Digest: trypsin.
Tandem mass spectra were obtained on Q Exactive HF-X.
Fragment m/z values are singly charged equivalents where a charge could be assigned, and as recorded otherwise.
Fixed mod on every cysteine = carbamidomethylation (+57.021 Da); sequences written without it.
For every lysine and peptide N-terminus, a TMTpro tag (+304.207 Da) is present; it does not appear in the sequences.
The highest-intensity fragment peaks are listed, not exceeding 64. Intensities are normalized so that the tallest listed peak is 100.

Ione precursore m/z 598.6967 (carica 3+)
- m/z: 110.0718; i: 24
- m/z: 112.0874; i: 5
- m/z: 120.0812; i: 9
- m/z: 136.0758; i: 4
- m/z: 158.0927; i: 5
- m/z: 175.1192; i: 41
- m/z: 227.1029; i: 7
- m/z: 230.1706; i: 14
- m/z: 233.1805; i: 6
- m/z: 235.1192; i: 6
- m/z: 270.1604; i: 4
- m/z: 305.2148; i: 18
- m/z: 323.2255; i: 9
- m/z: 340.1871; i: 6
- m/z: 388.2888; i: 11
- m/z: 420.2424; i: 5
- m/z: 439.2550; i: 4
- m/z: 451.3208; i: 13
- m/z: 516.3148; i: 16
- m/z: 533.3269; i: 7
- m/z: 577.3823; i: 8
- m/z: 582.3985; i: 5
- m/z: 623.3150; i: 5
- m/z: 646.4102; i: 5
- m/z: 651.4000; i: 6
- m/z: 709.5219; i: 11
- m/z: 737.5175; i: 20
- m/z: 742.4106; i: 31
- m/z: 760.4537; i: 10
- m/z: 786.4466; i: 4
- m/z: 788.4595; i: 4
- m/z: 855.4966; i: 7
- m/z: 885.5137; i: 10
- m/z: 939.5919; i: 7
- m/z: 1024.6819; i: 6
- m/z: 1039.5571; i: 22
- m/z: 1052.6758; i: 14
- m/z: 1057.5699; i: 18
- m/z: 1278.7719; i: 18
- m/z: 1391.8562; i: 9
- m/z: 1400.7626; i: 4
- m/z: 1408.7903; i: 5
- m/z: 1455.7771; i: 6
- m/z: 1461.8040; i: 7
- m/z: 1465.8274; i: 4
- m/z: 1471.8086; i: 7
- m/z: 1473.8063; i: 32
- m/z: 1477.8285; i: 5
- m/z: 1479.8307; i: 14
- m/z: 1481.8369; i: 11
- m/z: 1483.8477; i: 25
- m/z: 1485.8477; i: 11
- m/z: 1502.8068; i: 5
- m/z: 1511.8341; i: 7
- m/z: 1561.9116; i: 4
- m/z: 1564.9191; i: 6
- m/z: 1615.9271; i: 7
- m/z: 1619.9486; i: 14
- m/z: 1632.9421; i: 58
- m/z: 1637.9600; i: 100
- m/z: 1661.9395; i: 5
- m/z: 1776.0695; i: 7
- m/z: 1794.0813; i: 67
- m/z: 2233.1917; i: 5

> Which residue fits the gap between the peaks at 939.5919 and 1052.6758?
Gap 113.0839: leucine or isoleucine (L/I), residue mass 113.0841.

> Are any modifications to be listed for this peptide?
Yes. Mods: oxidation on W2.

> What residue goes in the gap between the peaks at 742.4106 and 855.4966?
Delta = 113.0860; match: leucine or isoleucine (L/I) (residue mass 113.0841).

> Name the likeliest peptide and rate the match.
#1 KW[Oxidation]LPELVER (90%)

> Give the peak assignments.
175.12 -> y1 | 516.31 -> y4 | 742.41 -> y6 | 855.50 -> y7 | 1057.57 -> y8 | 737.52 -> b1 | 939.59 -> b2 | 1052.68 -> b3 | 1278.77 -> b5 | 1391.86 -> b6 | 158.09 -> y1-NH3 | 1039.56 -> y8-H2O | 709.52 -> a1 | 1024.68 -> a3 | 1794.08 -> prec | 340.19 -> internal LPE | 439.26 -> internal PELV | 112.09 -> imm. R-NH3 | 305.21 -> intact tag